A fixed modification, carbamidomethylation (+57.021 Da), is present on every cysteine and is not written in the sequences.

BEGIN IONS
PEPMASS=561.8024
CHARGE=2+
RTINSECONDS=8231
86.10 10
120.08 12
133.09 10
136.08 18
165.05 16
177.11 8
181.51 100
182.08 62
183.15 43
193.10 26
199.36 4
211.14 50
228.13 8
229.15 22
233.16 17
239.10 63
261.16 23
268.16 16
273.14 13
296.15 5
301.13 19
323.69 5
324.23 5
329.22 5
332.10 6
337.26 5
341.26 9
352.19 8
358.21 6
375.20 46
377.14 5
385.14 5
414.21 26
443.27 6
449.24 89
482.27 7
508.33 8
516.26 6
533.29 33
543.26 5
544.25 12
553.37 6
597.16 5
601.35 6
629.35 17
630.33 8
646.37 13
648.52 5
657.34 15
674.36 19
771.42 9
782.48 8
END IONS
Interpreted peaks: 182.08 -> y1, 239.10 -> y2, 352.19 -> y3, 449.24 -> y4, 261.16 -> b2, 375.20 -> b3, 674.36 -> b5, 771.42 -> b6, 544.25 -> b4-NH3, 657.34 -> b5-NH3, 233.16 -> a2, 646.37 -> a5, 183.15 -> internal IP-CO, 211.14 -> internal IP, 228.13 -> internal LN, 268.16 -> internal PLG, 273.14 -> internal NW-CO, 301.13 -> internal NW, 414.21 -> internal LNW, 86.10 -> imm(L/I), 120.08 -> imm(F), 136.08 -> imm(Y)
Hits:
1. FLNWIPLGY (99%)
PTMs: none | Formula: C58H79N11O12 | Monoisotopic mass: 1121.5910 Da | Mass error: -0.6 ppm | Matched intensity: 62% | Bonds covered: 6 of 8 | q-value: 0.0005 | Source protein: Exportin-1 (XPO1, O14980) | Measured neutral mass: 1121.590 Da | Peptide ends: one end was not made by the enzyme

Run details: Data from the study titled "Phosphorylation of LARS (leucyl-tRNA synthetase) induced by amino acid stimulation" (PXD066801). The specimen is from Homo sapiens. Digested with trypsin. The peptides were measured on Orbitrap Eclipse.